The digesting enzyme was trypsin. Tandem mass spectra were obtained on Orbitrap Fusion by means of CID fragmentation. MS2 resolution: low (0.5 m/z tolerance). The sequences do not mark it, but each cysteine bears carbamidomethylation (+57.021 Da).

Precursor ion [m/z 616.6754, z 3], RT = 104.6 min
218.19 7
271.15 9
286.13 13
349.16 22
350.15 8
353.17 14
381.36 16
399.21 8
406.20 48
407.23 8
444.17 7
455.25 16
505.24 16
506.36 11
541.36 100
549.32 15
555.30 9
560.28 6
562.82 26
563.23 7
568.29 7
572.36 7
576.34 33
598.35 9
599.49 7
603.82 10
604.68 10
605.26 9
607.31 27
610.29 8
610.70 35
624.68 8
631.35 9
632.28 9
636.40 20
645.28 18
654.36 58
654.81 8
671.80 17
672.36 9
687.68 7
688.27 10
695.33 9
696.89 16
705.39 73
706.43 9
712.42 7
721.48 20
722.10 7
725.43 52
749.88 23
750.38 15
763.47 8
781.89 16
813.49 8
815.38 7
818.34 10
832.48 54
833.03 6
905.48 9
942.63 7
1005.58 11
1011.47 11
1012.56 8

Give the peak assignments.
444.17 → y4
541.36 → y5 +P
271.15 → y5²⁺
632.28 → y11²⁺
696.89 → y12²⁺ +E
725.43 → y13²⁺ +G
781.89 → y14²⁺ +L
832.48 → y15²⁺ +T
286.13 → b3 +ALT
399.21 → b4 +L
603.82 → b11²⁺
654.36 → b12²⁺ +T
610.70 → parent-H2O³⁺

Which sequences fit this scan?
ALTLGEELEHLTPVVAR (secure, 99%)

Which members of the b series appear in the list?
b3, b4, b11 and b12.